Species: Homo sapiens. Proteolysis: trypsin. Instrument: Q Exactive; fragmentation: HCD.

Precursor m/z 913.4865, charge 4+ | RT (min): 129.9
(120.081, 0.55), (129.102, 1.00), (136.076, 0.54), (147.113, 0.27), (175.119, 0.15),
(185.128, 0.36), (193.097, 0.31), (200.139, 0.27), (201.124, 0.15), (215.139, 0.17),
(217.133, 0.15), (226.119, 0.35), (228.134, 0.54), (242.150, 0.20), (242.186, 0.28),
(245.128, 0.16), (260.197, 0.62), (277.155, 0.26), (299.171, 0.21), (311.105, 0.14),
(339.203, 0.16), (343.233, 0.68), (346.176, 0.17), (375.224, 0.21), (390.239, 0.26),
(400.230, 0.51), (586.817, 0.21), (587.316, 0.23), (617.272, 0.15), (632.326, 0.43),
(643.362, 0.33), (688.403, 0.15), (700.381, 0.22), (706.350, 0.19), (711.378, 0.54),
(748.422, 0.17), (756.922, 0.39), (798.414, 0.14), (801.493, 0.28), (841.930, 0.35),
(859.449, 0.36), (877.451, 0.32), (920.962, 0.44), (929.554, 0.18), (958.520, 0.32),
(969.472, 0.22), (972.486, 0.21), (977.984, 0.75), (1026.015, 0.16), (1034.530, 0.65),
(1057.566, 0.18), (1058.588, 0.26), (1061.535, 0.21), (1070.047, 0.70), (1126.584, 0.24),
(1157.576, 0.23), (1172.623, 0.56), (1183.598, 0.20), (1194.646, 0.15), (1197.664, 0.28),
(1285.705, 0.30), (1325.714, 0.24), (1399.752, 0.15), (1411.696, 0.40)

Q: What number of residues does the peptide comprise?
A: 34 residues.

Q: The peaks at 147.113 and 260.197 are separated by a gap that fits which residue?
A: Peak-to-peak difference 113.084; matches leucine or isoleucine (L/I), residue mass 113.084.

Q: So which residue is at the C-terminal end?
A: Lysine, written K.

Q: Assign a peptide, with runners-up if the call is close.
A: KLTPFTIQENLNLALNSASAIGC(cam)HVVNIGAEDLK
Match confidence: confident

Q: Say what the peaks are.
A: Imm-F = 120.081 | y1-H2O = 129.102 | y1 = 147.113 | internal LA = 185.128 | internal NL-CO = 200.139 | internal LT = 215.139 | internal PF-CO = 217.133 | internal NL = 228.134 | internal IQ = 242.150 | b2 = 242.186 | internal PF = 245.128 | y2 = 260.197 | internal NLA = 299.171 | b3 = 343.233 | internal TPF = 346.176 | y3 = 375.224 | b10 2+ = 586.817 | internal PFTIQ = 587.316 | y6 = 632.326 | b11 2+ = 643.362 | b6 = 688.403 | b12 2+ = 700.381 | y13 2+ = 706.350 | b13 2+ = 756.922 | y15 2+ = 798.414 | b7 = 801.493 | y16 2+ = 841.930 | y8 = 859.449 | y17 2+ = 877.451 | y18 2+ = 920.962 | b8 = 929.554 | y9 = 958.520 | y19-NH3 2+ = 969.472 | y19 2+ = 977.984 | y20-NH3 2+ = 1026.015 | y20 2+ = 1034.530 | b9 = 1058.588 | y21-NH3 2+ = 1061.535 | y21 2+ = 1070.047 | y22 2+ = 1126.584 | b10 = 1172.623 | y23 2+ = 1183.598 | y11 = 1194.646 | b11 = 1285.705 | b12 = 1399.752 | y13 = 1411.696

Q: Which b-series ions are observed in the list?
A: b2, b3, b6, b7, b8, b9, b10, b11, b12 and b13.

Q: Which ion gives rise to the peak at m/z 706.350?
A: That peak, m/z 706.350, is y13 2+: the last 13 residues (GCHVVNIGAEDLK), charge 2+.

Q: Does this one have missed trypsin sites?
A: Count: 1. Location: after K1.

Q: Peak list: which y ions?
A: y1, y2, y3, y6, y8, y9, y11, y13, y15, y16, y17, y18, y19, y20, y21, y22 and y23.